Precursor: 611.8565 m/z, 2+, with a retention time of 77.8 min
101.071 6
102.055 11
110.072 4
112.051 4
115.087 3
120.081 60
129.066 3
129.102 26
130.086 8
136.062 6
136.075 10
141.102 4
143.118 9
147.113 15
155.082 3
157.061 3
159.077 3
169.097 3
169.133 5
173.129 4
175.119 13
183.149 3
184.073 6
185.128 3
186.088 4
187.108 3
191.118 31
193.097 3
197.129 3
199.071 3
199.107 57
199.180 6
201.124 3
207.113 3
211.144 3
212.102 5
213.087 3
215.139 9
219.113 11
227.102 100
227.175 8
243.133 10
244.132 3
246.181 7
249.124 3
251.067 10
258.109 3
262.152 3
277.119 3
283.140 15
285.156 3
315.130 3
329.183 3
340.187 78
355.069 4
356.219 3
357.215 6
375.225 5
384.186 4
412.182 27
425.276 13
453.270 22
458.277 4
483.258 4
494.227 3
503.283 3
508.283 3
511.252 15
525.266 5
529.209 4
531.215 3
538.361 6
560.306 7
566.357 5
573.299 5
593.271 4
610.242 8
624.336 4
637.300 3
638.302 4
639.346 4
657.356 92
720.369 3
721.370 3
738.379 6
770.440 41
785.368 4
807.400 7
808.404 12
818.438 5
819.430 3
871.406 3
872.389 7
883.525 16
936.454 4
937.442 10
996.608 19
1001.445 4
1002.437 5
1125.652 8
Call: PELILPGQEVK (99%)
Molecular formula: C56H95N13O17
Calculated mass: 1221.6969 Da
Precursor error: +1.3 ppm
Bonds covered: 10 of 10
Organism: Chlorella vulgaris
Precursor neutral mass: 1221.698 Da
Cleavage: one end was not made by the enzyme
Peak identities:
ion	m/z
Imm-Q	101.071
Imm-E	102.055
y(1)-H2O	129.102
y(1)-NH3	130.086
y(1)	147.113
int. PG	155.082
int. LP-CO	183.149
int. GQ	186.088
a(2)	199.107
int. LI-CO	199.180
int. LP	211.144
int. EL-CO	215.139
b(2)	227.102
int. LI	227.175
int. EL	243.133
y(2)	246.181
int. QE	258.109
int. PGQ	283.140
int. GQE	315.130
y(6) 2+	329.183
b(3)	340.187
int. ELI	356.219
y(3)-H2O	357.215
y(3)	375.225
int. PGQE	412.182
a(4)	425.276
b(4)	453.270
y(4)	503.283
int. PGQEV	511.252
a(5)	538.361
y(5)	560.306
b(5)	566.357
y(6)-H2O	639.346
y(6)	657.356
y(7)	770.440
y(8)	883.525
y(9)	996.608
y(10)	1125.652

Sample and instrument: organism=Chlorella vulgaris. Recorded for this sample: material: whole cells; treatment: spark discharge; extract: pellet; time: directly processed. Proteolysis: trypsin. MS/MS on Q Exactive, fragmentation by HCD.